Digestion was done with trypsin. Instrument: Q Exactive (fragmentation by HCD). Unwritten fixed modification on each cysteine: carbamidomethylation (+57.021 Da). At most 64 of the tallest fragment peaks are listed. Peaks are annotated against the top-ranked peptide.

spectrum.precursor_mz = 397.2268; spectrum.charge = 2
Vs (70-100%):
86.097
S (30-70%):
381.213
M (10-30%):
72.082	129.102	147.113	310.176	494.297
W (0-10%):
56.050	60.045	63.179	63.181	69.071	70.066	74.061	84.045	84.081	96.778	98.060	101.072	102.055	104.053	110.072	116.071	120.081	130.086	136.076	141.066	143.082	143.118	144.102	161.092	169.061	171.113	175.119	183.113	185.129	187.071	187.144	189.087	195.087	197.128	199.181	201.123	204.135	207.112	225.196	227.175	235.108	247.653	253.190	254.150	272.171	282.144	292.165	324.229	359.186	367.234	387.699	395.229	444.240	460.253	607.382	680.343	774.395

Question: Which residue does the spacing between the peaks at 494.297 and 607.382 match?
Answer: The difference is 113.085, which corresponds to leucine or isoleucine (L/I), residue mass 113.084.

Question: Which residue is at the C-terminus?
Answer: K = lysine.

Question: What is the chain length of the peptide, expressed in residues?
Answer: Its length is 7 residues.

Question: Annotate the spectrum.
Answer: 84.05 [E-18 immonium] | 84.08 [K-17 immonium] | 86.10 [L/I immonium] | 102.06 [a1] | 129.10 [y1-18] | 130.09 [y1-17] | 136.08 [Y immonium] | 143.12 [internal GL-28] | 147.11 [y1] | 169.06 [b2-18] | 171.11 [internal GL] | 185.13 [internal IA] | 187.07 [b2] | 199.18 [internal LI-28] | 207.11 [internal AY-28] | 227.18 [internal LI] | 235.11 [internal AY] | 247.65 [y4(2+)] | 282.14 [b3-18] | 292.17 [y2-18] | 310.18 [y2] | 381.21 [y3] | 395.23 [b4-18] | 494.30 [y4] | 607.38 [y5]

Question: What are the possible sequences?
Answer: EGLIAYK
P(correct): 0.99

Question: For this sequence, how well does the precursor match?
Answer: Taking 397.2264 as the calculated m/z, the error equals +1.1 ppm.